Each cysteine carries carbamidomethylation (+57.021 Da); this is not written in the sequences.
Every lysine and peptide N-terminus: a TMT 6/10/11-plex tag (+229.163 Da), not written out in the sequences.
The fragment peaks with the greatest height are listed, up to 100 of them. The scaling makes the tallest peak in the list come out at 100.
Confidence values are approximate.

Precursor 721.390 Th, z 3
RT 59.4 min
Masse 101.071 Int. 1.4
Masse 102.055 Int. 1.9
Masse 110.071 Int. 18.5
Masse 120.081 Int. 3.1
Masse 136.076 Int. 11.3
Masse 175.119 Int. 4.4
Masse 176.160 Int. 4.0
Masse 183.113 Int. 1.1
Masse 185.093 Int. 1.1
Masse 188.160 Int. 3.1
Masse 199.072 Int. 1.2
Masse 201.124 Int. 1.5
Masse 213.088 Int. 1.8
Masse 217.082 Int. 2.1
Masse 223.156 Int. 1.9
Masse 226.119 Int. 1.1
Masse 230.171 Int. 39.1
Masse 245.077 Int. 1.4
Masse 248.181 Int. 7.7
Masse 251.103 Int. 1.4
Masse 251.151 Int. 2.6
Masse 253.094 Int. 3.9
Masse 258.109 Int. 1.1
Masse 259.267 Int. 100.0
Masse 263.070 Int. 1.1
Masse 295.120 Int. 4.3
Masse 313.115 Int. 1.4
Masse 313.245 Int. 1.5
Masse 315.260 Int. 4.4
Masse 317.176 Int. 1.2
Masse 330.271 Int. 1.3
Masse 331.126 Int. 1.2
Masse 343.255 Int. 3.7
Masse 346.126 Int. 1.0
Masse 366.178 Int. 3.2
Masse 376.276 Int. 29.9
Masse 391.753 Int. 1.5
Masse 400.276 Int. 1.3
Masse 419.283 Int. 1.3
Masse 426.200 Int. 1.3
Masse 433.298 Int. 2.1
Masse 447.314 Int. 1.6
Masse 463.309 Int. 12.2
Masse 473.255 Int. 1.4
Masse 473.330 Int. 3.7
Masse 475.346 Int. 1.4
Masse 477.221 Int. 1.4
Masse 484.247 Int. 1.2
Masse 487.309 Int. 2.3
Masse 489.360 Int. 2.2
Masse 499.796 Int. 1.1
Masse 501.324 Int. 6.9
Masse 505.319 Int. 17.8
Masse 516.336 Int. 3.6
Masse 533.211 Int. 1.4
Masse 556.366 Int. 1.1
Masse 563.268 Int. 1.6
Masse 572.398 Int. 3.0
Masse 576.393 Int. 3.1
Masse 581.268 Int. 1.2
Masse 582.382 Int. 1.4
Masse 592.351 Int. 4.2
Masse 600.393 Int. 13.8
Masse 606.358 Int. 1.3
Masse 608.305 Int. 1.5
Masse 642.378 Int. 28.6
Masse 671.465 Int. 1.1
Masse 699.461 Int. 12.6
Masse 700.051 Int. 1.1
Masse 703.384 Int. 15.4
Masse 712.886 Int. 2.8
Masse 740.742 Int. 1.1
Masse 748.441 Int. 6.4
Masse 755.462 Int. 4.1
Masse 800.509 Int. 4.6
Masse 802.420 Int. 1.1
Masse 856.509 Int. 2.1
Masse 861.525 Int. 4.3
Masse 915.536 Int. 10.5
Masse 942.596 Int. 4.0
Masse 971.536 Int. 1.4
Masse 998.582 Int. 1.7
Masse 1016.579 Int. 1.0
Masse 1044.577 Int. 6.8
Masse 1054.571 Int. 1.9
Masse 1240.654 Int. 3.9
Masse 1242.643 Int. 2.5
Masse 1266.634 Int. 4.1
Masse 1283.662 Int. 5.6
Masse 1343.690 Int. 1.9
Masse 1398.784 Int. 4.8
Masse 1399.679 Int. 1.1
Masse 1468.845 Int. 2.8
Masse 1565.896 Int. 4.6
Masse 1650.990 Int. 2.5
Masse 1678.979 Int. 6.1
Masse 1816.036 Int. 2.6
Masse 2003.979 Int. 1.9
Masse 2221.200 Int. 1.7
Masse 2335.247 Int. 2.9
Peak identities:
376.276 y1
505.319 y2
642.378 y3
755.462 y4
856.509 y5
971.536 y6
343.255 b1
400.276 b2
501.324 b3
600.393 b4
699.461 b5
800.509 b6
915.536 b7
1044.577 b8
487.309 y2-H2O
1054.571 y7-CH4SO
582.382 b4-H2O
1242.643 b10-CH4SO
1343.690 b11-CH4SO
315.260 a1
473.330 a3
572.398 a4
671.465 a5
1016.579 a8
700.051 p-CH4SO+++
346.126 int(TDE)
102.055 imm E
110.071 imm H
230.171 cleaved tag
Call: IGTVVTDEM[Oxidation]DTLHEK
ID confidence: very likely, 90%
Next best: none
PTMs: oxidation on M9; Molecular formula: C87[13C]8H158N20[15N]2O32S; Theoretical neutral mass: 2161.1342 Da; Intensity explained: 43%; Bond coverage: 14 of 14; Protein match: Uncharacterized protein YtbQ (ytbQ, P53560); Precursor neutral mass: 2161.148 Da; Order not fixed by the main ion series: none

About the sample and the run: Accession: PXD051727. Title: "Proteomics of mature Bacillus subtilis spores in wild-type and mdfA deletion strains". Sample: Bacillus subtilis PY79. Recorded for this sample: strain: PY79; material: mature spores; extract: high pH reversed-phase peptide fraction; fraction: 2. The digesting enzyme was trypsin. Spectra were acquired on Orbitrap Fusion.